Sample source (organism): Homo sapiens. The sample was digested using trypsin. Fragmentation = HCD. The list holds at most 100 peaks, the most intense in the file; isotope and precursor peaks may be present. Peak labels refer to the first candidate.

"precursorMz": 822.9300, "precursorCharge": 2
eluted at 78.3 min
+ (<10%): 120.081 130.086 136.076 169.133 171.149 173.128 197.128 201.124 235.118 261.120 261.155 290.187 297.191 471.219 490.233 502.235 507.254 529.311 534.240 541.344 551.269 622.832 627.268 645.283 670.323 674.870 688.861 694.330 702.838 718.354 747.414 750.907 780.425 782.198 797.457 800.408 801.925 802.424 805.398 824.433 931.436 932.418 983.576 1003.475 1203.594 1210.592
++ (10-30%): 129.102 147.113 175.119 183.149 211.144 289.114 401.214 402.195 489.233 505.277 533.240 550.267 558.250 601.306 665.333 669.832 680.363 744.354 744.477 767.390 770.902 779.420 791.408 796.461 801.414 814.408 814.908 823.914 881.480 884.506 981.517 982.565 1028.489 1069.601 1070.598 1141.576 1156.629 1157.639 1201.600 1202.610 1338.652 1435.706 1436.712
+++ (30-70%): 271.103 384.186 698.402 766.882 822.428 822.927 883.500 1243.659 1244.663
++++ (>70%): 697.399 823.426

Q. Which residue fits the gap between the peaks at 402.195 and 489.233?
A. The peaks are 87.038 apart, matching serine (S) with residue mass 87.032.

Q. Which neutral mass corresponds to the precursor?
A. 1643.845 Da, calculated as (m/z − 1.00728) × 2.

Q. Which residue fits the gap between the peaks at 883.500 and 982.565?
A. The gap equals 99.065 and corresponds to valine (V), which has a residue mass of 99.068.

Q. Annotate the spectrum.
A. 175.119: y1 | 401.214: y3 | 529.311: y4 | 697.399: y6 | 796.461: y7 | 883.500: y8 | 982.565: y9 | 1069.601: y10 | 1156.629: y11 | 1243.659: y12 | 750.907: y15++ | 289.114: b3 | 402.195: b4 | 489.233: b5 | 622.832: b13++ | 680.363: y6-NH3 | 271.103: b3-H2O | 384.186: b4-H2O | 471.219: b5-H2O | 558.250: b6-H2O | 645.283: b7-H2O | 744.354: b8-H2O | 261.120: a3 | 814.408: p-NH3++ | 822.927: p++ | 169.133: int VP-CO | 173.128: int SI-CO | 197.128: int VP | 201.124: int SI | 297.191: int PAK | 490.233: b5 M+1 | 698.402: y6 M+1 | 797.457: y7 M+1 | 814.908: p-NH3++ M+1 | 823.426: p++ M+1 | 884.506: y8 M+1 | 983.576: y9 M+1 | 1070.598: y10 M+1 | 1157.639: y11 M+1 | 1244.663: y12 M+1

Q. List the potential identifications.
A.
1. [Carbamyl]-TGSISSSVSVPAKPER [very high, 99%]

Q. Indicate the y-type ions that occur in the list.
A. y1, y3, y4, y6, y7, y8, y9, y10, y11, y12 and y15.

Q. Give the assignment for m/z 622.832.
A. mz=622.832; ion=b13++; description=the first 13 residues (TGSISSSVSVPAK), charge 2+